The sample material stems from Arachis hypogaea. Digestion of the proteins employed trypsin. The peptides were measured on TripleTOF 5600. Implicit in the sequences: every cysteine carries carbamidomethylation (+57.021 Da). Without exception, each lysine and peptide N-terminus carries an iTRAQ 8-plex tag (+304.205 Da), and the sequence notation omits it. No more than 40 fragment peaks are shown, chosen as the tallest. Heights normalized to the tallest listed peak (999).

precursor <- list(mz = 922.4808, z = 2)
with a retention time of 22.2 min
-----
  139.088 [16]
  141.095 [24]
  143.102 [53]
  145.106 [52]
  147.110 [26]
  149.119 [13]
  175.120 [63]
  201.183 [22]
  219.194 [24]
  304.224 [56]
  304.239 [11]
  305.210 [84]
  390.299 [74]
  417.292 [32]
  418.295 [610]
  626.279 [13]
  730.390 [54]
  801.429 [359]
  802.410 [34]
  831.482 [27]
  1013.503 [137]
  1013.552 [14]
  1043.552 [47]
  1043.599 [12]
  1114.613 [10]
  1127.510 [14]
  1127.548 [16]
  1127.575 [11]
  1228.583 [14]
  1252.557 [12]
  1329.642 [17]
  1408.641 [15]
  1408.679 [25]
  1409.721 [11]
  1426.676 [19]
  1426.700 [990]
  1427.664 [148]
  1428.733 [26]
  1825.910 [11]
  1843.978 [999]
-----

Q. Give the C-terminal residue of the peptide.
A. Arginine (R).

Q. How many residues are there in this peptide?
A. The peptide is 14 residues long.

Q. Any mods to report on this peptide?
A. Nope.

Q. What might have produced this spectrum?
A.
1) LPTTNPDAPVMLDR, probability 99%

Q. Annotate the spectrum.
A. 175.120 y1+; 305.210 tag ion; 390.299 a1+; 418.295 b1+; 626.279 internal PTTNPD; 730.390 y6+; 801.429 y7+; 831.482 b5+; 1013.503 y9+; 1043.552 b7+; 1114.613 b8+; 1127.548 y10+; 1228.583 y11+; 1329.642 y12+; 1408.679 y13-H2O+; 1426.700 y13+; 1843.978 parent+

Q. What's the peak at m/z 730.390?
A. Peak m/z 730.390 -> y6+: the last 6 residues (PVMLDR), charge 1+.

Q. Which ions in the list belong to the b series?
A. b1, b5, b7 and b8.